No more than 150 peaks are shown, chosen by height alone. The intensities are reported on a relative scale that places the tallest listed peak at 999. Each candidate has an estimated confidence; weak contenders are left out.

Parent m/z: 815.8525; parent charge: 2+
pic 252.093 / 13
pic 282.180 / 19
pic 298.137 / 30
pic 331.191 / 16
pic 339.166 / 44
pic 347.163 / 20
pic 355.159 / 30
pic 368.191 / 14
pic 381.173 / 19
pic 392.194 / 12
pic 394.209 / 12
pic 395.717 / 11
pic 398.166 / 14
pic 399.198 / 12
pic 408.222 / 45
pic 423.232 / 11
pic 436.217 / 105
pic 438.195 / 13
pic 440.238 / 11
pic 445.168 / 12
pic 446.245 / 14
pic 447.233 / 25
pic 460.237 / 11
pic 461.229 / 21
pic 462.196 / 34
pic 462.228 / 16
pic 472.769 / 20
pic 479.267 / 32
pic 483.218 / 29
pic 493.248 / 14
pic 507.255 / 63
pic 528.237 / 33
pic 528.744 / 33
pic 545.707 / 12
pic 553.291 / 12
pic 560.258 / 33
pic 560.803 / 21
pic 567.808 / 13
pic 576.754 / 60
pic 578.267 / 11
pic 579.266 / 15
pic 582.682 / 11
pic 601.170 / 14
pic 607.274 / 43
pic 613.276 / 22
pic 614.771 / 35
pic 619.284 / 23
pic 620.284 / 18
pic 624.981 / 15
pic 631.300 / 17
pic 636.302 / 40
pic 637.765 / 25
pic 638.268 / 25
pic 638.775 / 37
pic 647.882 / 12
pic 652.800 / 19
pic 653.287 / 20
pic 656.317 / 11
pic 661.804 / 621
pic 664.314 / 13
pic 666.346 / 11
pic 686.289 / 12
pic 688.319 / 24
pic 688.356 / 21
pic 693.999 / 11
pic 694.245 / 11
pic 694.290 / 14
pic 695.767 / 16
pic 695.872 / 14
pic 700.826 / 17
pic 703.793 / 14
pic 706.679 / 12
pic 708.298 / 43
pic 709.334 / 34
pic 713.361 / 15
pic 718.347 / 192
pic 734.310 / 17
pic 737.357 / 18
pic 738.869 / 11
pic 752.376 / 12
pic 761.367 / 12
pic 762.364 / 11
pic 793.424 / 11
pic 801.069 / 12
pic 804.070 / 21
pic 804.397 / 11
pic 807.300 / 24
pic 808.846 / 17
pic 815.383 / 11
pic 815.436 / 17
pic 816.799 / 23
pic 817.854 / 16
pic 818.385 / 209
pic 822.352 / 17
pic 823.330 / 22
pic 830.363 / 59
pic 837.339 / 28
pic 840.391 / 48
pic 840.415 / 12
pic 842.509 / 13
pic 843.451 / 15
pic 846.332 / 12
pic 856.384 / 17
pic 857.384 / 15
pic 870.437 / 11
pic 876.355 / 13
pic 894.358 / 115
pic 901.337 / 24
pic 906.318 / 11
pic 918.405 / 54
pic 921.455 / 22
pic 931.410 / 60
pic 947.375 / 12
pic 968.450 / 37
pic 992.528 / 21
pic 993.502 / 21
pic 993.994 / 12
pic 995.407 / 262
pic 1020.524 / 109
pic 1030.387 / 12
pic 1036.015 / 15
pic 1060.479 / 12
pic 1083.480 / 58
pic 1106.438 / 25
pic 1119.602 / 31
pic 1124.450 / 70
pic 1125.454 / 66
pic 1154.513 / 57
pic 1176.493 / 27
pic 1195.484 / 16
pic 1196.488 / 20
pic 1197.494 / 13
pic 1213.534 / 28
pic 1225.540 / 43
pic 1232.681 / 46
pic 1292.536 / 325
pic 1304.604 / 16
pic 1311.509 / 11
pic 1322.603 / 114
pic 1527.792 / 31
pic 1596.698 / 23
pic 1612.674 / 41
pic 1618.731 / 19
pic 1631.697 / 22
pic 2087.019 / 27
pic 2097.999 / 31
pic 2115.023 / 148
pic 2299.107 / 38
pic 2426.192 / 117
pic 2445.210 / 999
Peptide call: [Gln->pyro-Glu]-QLNPAETGEM[Oxidation]VDGDR (very high)
Elemental formula: C65H103N19O28S | Calculated monoisotopic mass: 1629.6941 Da | Error: -2.2 ppm | Intensity explained: 25% | Bonds covered: 10 of 14 | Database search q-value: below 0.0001 | Neutral mass: 1629.690 Da | Stretches of unproven order: Q1-L2, M10-V11, G13-R15
Annotated peaks:
mz,ion
1292.536,y12
995.407,y9
894.358,y8
436.217,b4
1124.450,y10
1125.454,y10 isotope
507.255,b5
931.410,y9-CH4SO
830.363,y8-CH4SO
408.222,a4
339.166,b3
708.298,y6
636.302,b6
638.775,y12-NH3 2+ isotope
462.196,y4
298.137,int(PAE)
837.339,y7
638.268,y12-NH3 2+
637.765,y12-H2O 2+
1106.438,y10-H2O
347.163,y3
1196.488,y11 isotope
1195.484,y11
703.793,y13 2+
876.355,y8-H2O
1197.494,y11 2nd isotope
445.168,y4-NH3
Further peaks fit a co-eluting peptide: SKRPSAYMVVLGTHTEGGNEPSK, charge 3, m/z 815.74; its peaks: y4 460.237, y6 631.300, b8 921.455, b9 1020.524, b10 1119.602, y12 1213.534, b11 1232.681, b20 2115.023, b22 2299.107

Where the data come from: Enzymatic digestion was performed using trypsin. Instrument: timsTOF Pro.